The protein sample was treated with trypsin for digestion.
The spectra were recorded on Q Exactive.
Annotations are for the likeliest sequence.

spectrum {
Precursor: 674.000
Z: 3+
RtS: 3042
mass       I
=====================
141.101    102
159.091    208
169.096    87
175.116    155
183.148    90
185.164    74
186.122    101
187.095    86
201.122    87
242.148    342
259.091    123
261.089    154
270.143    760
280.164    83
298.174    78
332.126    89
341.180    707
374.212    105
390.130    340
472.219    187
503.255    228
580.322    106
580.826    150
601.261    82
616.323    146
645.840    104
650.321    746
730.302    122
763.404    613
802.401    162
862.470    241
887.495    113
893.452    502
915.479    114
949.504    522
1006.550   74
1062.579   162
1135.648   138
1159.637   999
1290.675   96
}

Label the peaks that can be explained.
175.116 = y1+ +R, 374.212 = y3+ +QA, 503.255 = y4+ +E, 650.321 = y5+ +F, 763.404 = y6+ +L, 862.470 = y7+ +V, 949.504 = y8+ +S, 1062.579 = y9+ +L, 1159.637 = y10+ +P, 580.322 = y10++, 1290.675 = y11+ +M, 645.840 = y11++, 270.143 = b3+ +(ac)-GGL, 341.180 = b4+ +A, 472.219 = b5+ +M, 601.261 = b6+ +E, 730.302 = b7+ +E, 242.148 = a3+, 201.122 = int LS, 259.091 = int EE, 261.089 = int ME, 280.164 = int PLS-H2O, 298.174 = int PLS, 332.126 = int AME, 390.130 = int MEE, 580.826 = y10++ M+1

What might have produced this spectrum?
(ac)-GGLAMEEMPLSVLFEQAR - 99%

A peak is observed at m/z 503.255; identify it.
It is y4+ at m/z 503.255: the last 4 residues (EQAR), charge 1+.